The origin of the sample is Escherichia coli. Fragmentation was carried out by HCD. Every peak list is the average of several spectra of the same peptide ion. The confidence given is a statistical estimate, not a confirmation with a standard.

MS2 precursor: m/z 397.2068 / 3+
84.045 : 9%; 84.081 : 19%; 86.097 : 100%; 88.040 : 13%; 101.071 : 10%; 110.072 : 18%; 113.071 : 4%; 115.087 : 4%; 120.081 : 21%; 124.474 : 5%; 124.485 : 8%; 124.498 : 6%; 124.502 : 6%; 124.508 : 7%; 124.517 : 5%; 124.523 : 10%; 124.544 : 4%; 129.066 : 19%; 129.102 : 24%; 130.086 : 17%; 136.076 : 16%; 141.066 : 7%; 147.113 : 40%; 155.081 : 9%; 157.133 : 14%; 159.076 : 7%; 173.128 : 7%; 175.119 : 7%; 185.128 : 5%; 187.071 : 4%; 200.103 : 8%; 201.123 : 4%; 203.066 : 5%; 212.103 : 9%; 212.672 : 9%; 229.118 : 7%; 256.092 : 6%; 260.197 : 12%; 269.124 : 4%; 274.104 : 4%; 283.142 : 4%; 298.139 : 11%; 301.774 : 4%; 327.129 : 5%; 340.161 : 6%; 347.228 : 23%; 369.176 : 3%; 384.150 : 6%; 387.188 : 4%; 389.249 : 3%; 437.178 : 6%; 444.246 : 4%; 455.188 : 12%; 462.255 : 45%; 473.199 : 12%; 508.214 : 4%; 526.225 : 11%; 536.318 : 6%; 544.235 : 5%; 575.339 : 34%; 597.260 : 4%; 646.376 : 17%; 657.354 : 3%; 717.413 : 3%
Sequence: AGAGTDAAIDSLK
ID confidence: 80%
Alternatives: AGAGTDAAIDSIK, probability 15%
Assignments for the first candidate:
m/z 84.081: K-NH3 immonium
m/z 86.097: L/I immonium
m/z 88.040: D immonium
m/z 101.071: a2
m/z 129.066: b2
m/z 129.102: y1-H2O
m/z 130.086: y1-NH3
m/z 141.066: internal GT-H2O
m/z 147.113: y1
m/z 157.133: internal AI-CO
m/z 159.076: internal GT
m/z 173.128: internal SL-CO
m/z 185.128: internal AI
m/z 187.071: internal DA
m/z 200.103: b3
m/z 201.123: internal SL
m/z 203.066: internal DS
m/z 229.118: internal ID
m/z 256.092: internal GTD-H2O
m/z 260.197: y2
m/z 274.104: internal GTD
m/z 340.161: b5-H2O
m/z 347.228: y3
m/z 387.188: internal AIDS
m/z 444.246: y4-H2O
m/z 455.188: b6-H2O
m/z 462.255: y4
m/z 473.199: b6
m/z 526.225: b7-H2O
m/z 544.235: b7
m/z 575.339: y5
m/z 597.260: b8-H2O
m/z 646.376: y6
m/z 717.413: y7